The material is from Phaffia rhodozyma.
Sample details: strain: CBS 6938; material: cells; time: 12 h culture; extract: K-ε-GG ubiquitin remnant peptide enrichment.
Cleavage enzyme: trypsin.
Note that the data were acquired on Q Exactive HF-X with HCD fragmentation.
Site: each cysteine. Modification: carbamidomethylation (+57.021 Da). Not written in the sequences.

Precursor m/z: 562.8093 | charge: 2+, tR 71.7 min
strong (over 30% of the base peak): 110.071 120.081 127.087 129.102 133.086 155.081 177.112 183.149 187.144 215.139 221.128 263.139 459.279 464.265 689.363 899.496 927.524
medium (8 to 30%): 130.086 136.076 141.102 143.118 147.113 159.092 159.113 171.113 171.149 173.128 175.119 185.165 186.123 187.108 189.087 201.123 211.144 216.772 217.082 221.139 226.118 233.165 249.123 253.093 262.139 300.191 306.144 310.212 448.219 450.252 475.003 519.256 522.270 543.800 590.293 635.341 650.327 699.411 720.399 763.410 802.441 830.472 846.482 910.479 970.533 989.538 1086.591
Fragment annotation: 147.113 is y1+ +K | 262.139 is y2+ +D | 448.219 is y3+ +W | 519.256 is y4+ +A | 590.293 is y5+ +A | 689.363 is y6+ +V | 802.441 is y7+ +L | 899.496 is y8+ +P | 450.252 is y8++ | 970.533 is y9+ +A | 155.081 is b2+ +GP | 226.118 is b3+ +A | 129.102 is y1-H2O+ | 130.086 is y1-NH3+ | 127.087 is a2+ | 310.212 is int(PLV) | 159.092 is immonium W
Putative peptide: GPAPLVAAWDK
How sure: almost certain
Mods: none; Calculated monoisotopic mass: 1123.6026 Da; Explained intensity: 26%; Bond coverage: 9 of 10; Protein's organism: Phaffia rhodozyma; Order not fixed by the main ion series: G1-P2